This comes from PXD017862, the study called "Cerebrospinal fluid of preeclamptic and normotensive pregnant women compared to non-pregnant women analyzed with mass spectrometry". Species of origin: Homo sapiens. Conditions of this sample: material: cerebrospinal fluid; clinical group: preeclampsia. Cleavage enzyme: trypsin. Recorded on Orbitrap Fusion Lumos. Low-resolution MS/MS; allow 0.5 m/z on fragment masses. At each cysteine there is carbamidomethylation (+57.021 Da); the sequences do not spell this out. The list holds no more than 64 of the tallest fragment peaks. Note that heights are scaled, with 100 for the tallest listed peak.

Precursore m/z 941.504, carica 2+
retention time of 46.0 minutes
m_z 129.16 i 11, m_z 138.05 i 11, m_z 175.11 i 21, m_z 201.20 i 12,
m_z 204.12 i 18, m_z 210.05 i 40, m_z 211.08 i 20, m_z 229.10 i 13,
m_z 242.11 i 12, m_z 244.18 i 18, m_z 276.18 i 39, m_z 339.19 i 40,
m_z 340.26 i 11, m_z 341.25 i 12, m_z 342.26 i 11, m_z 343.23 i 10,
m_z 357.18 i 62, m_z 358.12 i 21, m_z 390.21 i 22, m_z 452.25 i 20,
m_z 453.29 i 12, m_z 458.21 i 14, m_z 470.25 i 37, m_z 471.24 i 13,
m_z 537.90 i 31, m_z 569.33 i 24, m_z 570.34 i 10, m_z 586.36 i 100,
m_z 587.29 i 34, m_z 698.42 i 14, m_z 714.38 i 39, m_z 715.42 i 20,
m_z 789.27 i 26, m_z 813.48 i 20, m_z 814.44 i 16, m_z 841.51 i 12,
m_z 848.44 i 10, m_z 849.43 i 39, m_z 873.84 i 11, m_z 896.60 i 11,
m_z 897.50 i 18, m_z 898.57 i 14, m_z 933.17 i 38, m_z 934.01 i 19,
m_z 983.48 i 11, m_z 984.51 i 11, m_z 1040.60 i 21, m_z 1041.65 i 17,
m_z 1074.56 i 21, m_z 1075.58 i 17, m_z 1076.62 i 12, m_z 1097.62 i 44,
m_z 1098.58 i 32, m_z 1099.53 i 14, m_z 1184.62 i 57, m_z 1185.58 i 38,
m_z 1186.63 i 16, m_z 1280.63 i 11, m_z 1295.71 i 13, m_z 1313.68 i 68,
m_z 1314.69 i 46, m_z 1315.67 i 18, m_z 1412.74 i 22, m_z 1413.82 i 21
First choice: DIKLENLMLDKDGHIK
Reliability: 45%
Other candidates: DLKLENLMLDKDGHIK, 45%
Ion assignments for the first candidate: 129.16 = y1-H2O; 201.20 = a2; 229.10 = b2; 242.11 = y2-H2O; 339.19 = b3-H2O; 357.18 = b3; 358.12 = b3+i; 452.25 = b4-H2O; 470.25 = b4; 471.24 = b4+i; 569.33 = y5; 570.34 = y5+i; 1295.71 = b11-H2O; 1313.68 = b11; 1314.69 = b11+i; 1412.74 = y12; 1413.82 = y12+i